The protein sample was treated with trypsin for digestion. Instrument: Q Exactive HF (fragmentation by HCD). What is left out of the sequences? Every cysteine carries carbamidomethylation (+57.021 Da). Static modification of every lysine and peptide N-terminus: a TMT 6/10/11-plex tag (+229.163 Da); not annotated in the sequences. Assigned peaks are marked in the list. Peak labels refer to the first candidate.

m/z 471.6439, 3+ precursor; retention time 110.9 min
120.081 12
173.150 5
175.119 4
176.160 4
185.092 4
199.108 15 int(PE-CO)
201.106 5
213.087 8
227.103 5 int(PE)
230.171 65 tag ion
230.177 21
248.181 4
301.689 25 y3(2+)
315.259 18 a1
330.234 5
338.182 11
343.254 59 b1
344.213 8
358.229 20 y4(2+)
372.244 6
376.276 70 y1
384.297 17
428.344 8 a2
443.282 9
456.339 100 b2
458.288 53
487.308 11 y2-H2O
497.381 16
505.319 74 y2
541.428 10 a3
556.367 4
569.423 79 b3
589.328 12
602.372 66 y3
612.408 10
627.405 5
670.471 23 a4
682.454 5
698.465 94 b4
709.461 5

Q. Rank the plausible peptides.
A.
1) LLLEIPEK - confident, 99%

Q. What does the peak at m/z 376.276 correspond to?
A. The annotation at m/z 376.276 is y1, which stands for the last residue (K), charge 1+.

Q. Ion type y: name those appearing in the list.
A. y1, y2, y3 and y4.

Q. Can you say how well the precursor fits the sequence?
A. Theoretical m/z = 471.6425, thus error = +3.0 ppm.

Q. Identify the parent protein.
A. Conserved oligomeric Golgi complex subunit 1 (COG1, Q8WTW3), residues 123 to 130.